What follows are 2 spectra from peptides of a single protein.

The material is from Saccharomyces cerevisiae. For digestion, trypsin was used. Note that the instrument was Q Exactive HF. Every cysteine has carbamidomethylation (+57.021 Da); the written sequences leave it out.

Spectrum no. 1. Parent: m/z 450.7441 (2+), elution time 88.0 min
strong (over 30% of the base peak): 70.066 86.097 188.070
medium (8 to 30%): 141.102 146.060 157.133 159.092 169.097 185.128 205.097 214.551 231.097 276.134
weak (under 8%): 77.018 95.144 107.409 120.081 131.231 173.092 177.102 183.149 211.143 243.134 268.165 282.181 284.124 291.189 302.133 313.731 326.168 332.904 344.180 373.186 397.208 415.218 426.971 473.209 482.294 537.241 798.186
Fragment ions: 70.066 Imm-P; 86.097 Imm-L/I; 157.133 a2; 159.092 Imm-W; 185.128 b2; 205.097 y1; 268.165 b3-H2O; 276.134 y2; 282.181 int LPA; 284.124 int ATE-H2O; 302.133 int ATE; 326.168 int TEL-H2O; 344.180 int TEL; 373.186 y3; 397.208 b4-H2O; 415.218 b4
Top candidate: LATELPAW
ID confidence: very high

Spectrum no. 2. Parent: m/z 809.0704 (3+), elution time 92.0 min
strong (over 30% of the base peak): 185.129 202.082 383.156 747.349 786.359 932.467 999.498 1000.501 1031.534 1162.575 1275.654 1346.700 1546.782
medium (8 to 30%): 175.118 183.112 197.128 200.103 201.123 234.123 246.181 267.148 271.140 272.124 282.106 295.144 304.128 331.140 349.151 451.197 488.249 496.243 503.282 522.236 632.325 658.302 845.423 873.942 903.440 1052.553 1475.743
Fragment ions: 185.129 b2; 200.103 int AQ; 202.082 int SN; 246.181 y2; 267.148 int FF-CO; 271.140 int AQA; 272.124 int AEA; 295.144 int FF; 331.140 int SNF-H2O; 349.151 int SNF; 503.282 y4; 632.325 y5; 747.349 y6; 932.467 y8; 1031.534 y9; 1162.575 y10; 1275.654 y11; 1346.700 y12; 1475.743 y13; 1546.782 y14
Top candidate: LASNFFAQAEALMVGKDEEQVK
ID confidence: very high

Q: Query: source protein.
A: Glucose-6-phosphate isomerase (PGI1, P12709).

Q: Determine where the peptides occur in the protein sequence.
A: LATELPAW (11-18), LASNFFAQAEALMVGKDEEQVK (434-455).

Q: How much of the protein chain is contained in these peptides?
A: Sequence coverage is 5% (30 of 554 residues).